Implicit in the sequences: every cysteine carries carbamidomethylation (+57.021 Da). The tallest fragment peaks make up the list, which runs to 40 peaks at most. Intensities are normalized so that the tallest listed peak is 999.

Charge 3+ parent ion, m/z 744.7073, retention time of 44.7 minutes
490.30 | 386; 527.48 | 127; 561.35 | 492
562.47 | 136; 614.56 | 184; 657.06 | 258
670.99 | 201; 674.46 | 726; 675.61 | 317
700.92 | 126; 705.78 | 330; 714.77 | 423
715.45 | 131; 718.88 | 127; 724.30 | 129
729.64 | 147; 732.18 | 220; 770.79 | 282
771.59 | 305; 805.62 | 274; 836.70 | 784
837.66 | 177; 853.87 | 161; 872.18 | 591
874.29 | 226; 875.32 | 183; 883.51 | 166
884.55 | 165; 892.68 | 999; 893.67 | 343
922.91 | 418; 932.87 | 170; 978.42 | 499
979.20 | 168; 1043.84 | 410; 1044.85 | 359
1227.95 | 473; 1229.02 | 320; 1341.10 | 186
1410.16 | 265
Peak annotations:
490.30: y4
527.48: b5
614.56: b11++ or a6
670.99: b12++
674.46: y6
705.78: b13-H2O++
714.77: b13++
732.18: y13++
770.79: b7 or b14-H2O++
805.62: y7
836.70: b15++
853.87: y15++
872.18: b16++
883.51: b8
892.68: y8
893.67: y8 iso1
922.91: b17++
978.42: b18-H2O++
1043.84: b19++
1227.95: b11
1229.02: b11 iso1
Best match: IGNEIDQINDDISMIATELK
Probability: 90%
Calculated mass: 2231.0991 Da
Precursor mass error: +0.4 ppm
Share of listed intensity explained: 67%
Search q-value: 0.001

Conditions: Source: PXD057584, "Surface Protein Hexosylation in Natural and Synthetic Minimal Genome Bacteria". Species listed for the study: Mycoplasmoides genitalium G37 and Mycoplasma mycoides subsp. capri str. GM12. The sample: strain: JCVI-Syn3A; material: membrane-enriched cell fraction; genotype: synthetic minimal genome; medium: SP4 medium with 3 mg/mL maltose; time: stationary phase; extract: trypsin/Lys-C digest, C18 cleanup. The digesting enzyme was trypsin. Acquired on LTQ Orbitrap Velos Pro. Expect fragment mass errors of up to 0.5 m/z.